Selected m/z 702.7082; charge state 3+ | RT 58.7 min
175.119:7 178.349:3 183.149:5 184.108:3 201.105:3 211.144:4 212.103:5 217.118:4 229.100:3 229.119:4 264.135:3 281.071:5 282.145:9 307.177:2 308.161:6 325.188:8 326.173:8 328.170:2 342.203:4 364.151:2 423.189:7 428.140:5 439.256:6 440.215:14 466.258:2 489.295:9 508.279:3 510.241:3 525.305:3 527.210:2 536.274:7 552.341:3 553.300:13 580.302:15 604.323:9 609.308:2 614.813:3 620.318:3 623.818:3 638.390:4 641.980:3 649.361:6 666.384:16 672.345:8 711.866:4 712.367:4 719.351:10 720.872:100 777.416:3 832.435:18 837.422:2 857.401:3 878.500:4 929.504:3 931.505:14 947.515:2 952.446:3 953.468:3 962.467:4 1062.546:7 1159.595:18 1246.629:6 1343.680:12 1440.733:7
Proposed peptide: NPLDLLPPSPMVLDDWKR (confident, 99%)
PTMs: none | Calculated mass: 2105.0979 Da | Explained intensity: 89% | Order taken from the database: N1-P2, W16-K17
Ions assigned: 175.119 = y1, 183.149 = internal PL-CO, 184.108 = a2, 201.105 = internal PM-CO, 211.144 = internal PL, 212.103 = b2, 229.100 = internal PM, 229.119 = internal LD, 264.135 = internal PPS-H2O, 282.145 = internal PPS, 307.177 = b3-H2O, 308.161 = b3-NH3, 325.188 = b3, 326.173 = internal PLD, 328.170 = internal PMV, 342.203 = internal LDL, 423.189 = b4-NH3, 439.256 = internal PLDL, 440.215 = b4, 466.258 = y7^2, 489.295 = y3, 510.241 = internal PPSPM, 525.305 = a5, 536.274 = b5-NH3, 552.341 = internal PLDLL, 553.300 = b5, 580.302 = y9^2, 604.323 = y4, 609.308 = internal PPSPMV, 614.813 = y10-H2O^2, 623.818 = y10^2, 638.390 = a6, 649.361 = b6-NH3, 666.384 = b6, 672.345 = y11^2, 711.866 = y12-H2O^2, 712.367 = y12-H2O^2 iso1, 719.351 = y5, 720.872 = y12^2, 777.416 = y13^2, 832.435 = y6, 929.504 = b9-H2O, 931.505 = y7, 947.515 = b9, 1062.546 = y8, 1159.595 = y9, 1246.629 = y10, 1343.680 = y11, 1440.733 = y12

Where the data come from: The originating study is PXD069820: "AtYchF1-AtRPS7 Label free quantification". The specimen is from Arabidopsis thaliana. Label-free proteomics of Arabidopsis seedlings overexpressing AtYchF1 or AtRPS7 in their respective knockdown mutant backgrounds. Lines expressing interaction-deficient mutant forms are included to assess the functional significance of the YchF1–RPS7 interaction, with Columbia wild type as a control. Recorded for this sample: material: whole seedlings; time: 11 days old. The proteins were cleaved with trypsin. Setup: Orbitrap Fusion Lumos, HCD.